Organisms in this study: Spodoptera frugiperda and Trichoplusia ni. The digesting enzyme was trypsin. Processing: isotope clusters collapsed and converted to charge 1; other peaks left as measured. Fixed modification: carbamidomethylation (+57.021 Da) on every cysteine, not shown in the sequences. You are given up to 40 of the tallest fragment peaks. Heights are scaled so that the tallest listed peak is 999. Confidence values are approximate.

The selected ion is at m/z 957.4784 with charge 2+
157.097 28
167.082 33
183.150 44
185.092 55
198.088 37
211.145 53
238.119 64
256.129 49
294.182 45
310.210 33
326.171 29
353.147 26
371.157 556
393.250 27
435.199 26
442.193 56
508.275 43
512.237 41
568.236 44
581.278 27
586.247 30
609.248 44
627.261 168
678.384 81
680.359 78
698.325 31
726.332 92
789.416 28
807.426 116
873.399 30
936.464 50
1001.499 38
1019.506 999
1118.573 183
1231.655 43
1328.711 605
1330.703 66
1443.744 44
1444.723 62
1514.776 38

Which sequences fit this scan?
{"GSAPSADPIVPDEGLDVFK": 0.99}

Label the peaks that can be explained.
{"157.097": "PS-CO internal", "167.082": "PS-H2O internal", "183.150": "PI-CO internal", "185.092": "PS internal", "198.088": "b3-H2O+", "211.145": "PI internal", "238.119": "SAP-H2O internal", "256.129": "SAP internal", "294.182": "y2+", "310.210": "PIV internal", "326.171": "DPI internal", "371.157": "PSAD internal", "393.250": "y3+", "508.275": "y4+", "512.237": "PDEGL internal", "568.236": "b7-H2O+", "586.247": "b7+", "627.261": "PDEGLD internal", "678.384": "y6+", "789.416": "y7-H2O+", "807.426": "y7+", "1001.499": "y9-H2O+", "1019.506": "y9+", "1118.573": "y10+", "1231.655": "y11+", "1328.711": "y12+", "1443.744": "y13+", "1514.776": "y14+"}